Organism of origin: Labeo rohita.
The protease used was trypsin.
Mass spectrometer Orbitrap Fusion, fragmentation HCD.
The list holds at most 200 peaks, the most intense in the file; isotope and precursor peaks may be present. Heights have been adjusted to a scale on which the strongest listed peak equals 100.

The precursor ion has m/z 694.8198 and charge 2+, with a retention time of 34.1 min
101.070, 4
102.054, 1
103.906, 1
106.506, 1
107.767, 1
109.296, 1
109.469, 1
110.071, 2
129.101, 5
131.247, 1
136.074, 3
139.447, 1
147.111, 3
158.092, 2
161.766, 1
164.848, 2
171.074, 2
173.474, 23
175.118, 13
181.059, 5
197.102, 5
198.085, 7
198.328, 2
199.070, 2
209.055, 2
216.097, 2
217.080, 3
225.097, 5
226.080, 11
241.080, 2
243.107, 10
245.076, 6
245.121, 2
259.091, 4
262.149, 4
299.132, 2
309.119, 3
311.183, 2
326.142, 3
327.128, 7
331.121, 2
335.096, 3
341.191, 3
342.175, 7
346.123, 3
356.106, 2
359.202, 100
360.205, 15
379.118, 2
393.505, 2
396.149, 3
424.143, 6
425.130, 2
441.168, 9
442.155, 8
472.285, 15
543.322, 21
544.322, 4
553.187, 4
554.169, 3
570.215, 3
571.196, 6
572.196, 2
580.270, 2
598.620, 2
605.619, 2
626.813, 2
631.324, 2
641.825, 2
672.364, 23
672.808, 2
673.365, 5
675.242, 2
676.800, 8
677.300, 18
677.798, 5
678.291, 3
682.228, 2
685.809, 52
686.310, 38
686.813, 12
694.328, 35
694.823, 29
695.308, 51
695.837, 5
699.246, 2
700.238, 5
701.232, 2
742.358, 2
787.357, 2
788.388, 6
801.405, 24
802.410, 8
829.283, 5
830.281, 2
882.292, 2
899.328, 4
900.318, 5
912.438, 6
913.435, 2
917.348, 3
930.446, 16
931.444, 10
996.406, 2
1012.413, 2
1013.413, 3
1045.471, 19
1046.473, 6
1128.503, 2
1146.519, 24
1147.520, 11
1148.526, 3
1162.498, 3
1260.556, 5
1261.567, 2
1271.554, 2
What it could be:
#1 QNTDEEEAIPSR: high, 99%
Modified residues: none
Molecular formula: C55H89N17O25
Measured neutral mass: 1387.625 Da
Assigned peaks:
- 175.118: y1
- 262.149: y2
- 359.202: y3
- 472.285: y4
- 543.322: y5
- 672.364: y6
- 801.405: y7
- 930.446: y8
- 1045.471: y9
- 1146.519: y10
- 1260.556: y11
- 243.107: b2
- 917.348: b8
- 158.092: y1-NH3
- 245.121: y2-NH3
- 341.191: y3-H2O
- 342.175: y3-NH3
- 912.438: y8-H2O
- 1128.503: y10-H2O
- 225.097: b2-H2O
- 226.080: b2-NH3
- 326.142: b3-H2O
- 327.128: b3-NH3
- 441.168: b4-H2O
- 442.155: b4-NH3
- 570.215: b5-H2O
- 571.196: b5-NH3
- 700.238: b6-NH3
- 829.283: b7-NH3
- 899.328: b8-H2O
- 900.318: b8-NH3
- 1012.413: b9-H2O
- 101.070: a1
- 685.809: parent-H2O^2+
- 198.085: internal NT-H2O
- 199.070: internal TD-H2O
- 216.097: internal NT
- 217.080: internal TD
- 241.080: internal EE-H2O
- 245.076: internal DE
- 259.091: internal EE
- 331.121: internal NTD
- 346.123: internal TDE
- 102.054: imm E
- 360.205: y3 isotope
- 544.322: y5 isotope
- 572.196: b5-NH3 isotope
- 673.365: y6 isotope
- 686.310: parent-H2O^2+ isotope
- 686.813: parent-H2O^2+ 2nd isotope
- 802.410: y7 isotope
- 830.281: b7-NH3 isotope
- 913.435: y8-H2O isotope
- 931.444: y8 isotope
- 1046.473: y9 isotope
- 1147.520: y10 isotope
- 1148.526: y10 2nd isotope
- 1261.567: y11 isotope